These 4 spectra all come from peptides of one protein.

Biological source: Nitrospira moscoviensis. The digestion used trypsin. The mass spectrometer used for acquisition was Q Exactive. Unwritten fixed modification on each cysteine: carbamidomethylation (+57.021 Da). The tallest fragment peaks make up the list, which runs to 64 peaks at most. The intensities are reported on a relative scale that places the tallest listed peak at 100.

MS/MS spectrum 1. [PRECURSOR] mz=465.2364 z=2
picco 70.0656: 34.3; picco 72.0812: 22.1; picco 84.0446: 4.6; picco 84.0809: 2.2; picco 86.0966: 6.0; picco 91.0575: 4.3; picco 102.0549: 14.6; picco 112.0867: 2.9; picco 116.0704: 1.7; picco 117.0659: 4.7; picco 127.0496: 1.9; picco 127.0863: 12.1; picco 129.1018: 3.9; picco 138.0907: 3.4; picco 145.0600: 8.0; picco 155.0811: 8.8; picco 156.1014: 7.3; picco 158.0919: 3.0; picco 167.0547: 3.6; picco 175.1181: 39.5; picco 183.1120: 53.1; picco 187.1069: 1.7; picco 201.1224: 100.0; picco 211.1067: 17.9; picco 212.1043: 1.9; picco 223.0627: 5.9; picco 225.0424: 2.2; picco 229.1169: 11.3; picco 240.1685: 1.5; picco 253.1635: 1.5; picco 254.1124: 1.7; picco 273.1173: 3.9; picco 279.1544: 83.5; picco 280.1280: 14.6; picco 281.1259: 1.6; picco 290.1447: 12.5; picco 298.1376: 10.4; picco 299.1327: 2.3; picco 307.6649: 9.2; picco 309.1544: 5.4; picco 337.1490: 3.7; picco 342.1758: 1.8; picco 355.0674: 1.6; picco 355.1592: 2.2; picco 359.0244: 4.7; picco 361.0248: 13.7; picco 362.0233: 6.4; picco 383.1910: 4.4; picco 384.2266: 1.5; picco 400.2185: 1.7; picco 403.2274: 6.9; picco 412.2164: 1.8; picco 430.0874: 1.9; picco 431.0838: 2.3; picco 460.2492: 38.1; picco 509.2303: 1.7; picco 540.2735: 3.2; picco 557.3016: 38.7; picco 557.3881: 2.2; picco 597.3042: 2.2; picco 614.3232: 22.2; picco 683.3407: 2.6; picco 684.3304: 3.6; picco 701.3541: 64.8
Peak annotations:
mz,ion
175.1181,y1 +R
290.1447,y2 +D
403.2274,y3 +L
460.2492,y4 +G
557.3016,y5 +P
279.1544,y5++
614.3232,y6 +G
307.6649,y6++
701.3541,y7 +S
229.1169,b2 +EV
158.0919,y1-NH3
273.1173,y2-NH3
540.2735,y5-NH3
683.3407,y7-H2O
684.3304,y7-NH3
342.1758,y7-H2O++
211.1067,b2-H2O
298.1376,b3-H2O
355.1592,b4-H2O
509.2303,b6-H2O
102.0549,a1
201.1224,a2
117.0659,internal SG-CO
127.0496,internal SG-H2O
127.0863,internal GP-CO
145.0600,internal SG
155.0811,internal GP
187.1069,internal VS
299.1327,internal SGPG
383.1910,internal PGLD
70.0656,imm P
72.0812,imm V
84.0446,imm E-H2O
86.0966,imm L/I
112.0867,imm R-NH3
Assignment: EVSGPGLDR
Assignment confidence: 99%

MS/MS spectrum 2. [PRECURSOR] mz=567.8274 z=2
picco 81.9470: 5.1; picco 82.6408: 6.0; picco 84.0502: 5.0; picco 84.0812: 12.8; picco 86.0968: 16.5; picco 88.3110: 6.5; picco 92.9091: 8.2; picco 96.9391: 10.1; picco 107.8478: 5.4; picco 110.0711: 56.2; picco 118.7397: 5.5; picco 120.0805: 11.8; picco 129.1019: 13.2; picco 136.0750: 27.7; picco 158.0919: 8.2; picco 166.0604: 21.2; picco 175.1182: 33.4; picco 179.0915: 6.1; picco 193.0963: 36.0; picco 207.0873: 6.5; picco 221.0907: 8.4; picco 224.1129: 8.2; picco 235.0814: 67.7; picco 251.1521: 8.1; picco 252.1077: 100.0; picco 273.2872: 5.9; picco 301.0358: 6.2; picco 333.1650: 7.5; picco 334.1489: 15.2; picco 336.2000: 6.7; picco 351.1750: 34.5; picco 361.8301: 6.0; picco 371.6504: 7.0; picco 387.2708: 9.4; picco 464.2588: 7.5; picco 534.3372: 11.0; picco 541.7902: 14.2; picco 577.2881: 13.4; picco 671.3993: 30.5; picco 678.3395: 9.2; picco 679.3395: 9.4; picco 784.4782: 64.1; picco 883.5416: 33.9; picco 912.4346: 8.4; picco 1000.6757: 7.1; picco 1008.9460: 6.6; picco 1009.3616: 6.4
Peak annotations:
mz,ion
175.1182,y1 +R
387.2708,y3 +LV
534.3372,y4 +F
671.3993,y5 +H
336.2000,y5++
784.4782,y6 +I
883.5416,y7 +V
252.1077,b2 +NH
351.1750,b3 +V
464.2588,b4 +I
158.0919,y1-NH3
235.0814,b2-NH3
333.1650,b3-H2O
334.1489,b3-NH3
224.1129,a2
86.0968,imm L/I
110.0711,imm H
120.0805,imm F
Assignment: NHVIHFLVR
Assignment confidence: 99%

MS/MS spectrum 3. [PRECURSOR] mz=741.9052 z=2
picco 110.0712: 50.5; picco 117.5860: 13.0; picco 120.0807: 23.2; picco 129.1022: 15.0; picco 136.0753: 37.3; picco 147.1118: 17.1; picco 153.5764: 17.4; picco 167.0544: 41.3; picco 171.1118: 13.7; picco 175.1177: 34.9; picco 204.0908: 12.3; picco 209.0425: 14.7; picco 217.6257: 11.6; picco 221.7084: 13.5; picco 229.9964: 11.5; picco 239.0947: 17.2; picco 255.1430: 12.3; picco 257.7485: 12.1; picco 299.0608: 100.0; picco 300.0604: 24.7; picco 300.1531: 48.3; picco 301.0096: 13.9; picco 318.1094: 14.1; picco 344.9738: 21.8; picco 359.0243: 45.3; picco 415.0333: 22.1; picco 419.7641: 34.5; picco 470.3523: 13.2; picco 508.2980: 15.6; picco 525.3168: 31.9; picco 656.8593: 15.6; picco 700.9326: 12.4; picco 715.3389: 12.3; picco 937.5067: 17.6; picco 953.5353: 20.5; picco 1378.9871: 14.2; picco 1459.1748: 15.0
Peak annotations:
mz,ion
175.1177,y1 +R
525.3168,y4 +PRP
419.7641,y7++ +VTI
171.1118,b2 +IG
300.1531,b3 +E
255.1430,y2-NH3
508.2980,y4-NH3
318.1094,internal GEM
Assignment: IGEMVDVTIPRPR
Assignment confidence: 99%

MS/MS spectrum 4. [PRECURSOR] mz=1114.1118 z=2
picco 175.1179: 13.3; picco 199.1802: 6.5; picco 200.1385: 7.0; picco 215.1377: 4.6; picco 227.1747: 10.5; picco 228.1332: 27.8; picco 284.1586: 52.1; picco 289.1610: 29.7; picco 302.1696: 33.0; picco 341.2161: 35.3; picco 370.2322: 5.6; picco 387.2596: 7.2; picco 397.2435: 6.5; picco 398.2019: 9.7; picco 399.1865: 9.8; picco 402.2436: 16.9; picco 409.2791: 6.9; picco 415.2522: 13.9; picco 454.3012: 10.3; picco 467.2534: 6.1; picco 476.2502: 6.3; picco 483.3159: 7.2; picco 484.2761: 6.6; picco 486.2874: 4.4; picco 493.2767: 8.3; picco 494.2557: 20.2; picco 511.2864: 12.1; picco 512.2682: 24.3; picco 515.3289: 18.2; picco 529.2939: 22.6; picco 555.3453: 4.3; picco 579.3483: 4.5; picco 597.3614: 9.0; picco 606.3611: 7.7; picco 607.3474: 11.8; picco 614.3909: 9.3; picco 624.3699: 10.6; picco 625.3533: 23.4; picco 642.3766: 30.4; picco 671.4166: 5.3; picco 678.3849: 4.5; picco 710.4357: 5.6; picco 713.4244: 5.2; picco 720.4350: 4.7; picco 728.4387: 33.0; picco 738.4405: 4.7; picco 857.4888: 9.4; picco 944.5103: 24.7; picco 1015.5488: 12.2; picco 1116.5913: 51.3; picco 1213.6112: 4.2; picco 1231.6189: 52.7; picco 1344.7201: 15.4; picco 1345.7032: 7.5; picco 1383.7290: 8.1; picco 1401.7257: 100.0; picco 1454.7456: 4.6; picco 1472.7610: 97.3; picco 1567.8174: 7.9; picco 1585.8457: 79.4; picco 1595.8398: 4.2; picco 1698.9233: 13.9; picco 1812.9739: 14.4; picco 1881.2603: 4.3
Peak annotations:
mz,ion
175.1179,y1 +R
289.1610,y3 +GG
402.2436,y4 +L
515.3289,y5 +L
614.3909,y6 +V
671.4166,y7 +G
728.4387,y8 +G
944.5103,y10 +SE
1015.5488,y11 +A
1116.5913,y12 +T
1231.6189,y13 +D
1401.7257,y15 +GL
1472.7610,y16 +A
1585.8457,y17 +I
1698.9233,y18 +I
1812.9739,y19 +N
302.1696,b3 +STL
415.2522,b4 +L
529.2939,b5 +N
642.3766,b6 +I
1213.6112,y13-H2O
1454.7456,y16-H2O
284.1586,b3-H2O
397.2435,b4-H2O
511.2864,b5-H2O
512.2682,b5-NH3
624.3699,b6-H2O
625.3533,b6-NH3
738.4405,b7-NH3
387.2596,a4
199.1802,internal LL-CO
200.1385,internal LN-CO
215.1377,internal TL
227.1747,internal LL
228.1332,internal LN
341.2161,internal LLN
454.3012,internal LLNI
Assignment: STLLNIIAGLDTASEGGVLLGGR
Assignment confidence: 99%

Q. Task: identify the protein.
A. ABC transporter, ATP-binding protein NrtD (NITMOv2_1273, A0A0K2G9Q5).

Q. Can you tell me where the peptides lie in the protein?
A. STLLNIIAGLDTASEGGVLLGGR (49-71), EVSGPGLDR (72-80), IGEMVDVTIPRPR (220-232), NHVIHFLVR (248-256).

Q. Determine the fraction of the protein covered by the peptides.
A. Residue count: 54 covered of 280 total (19%).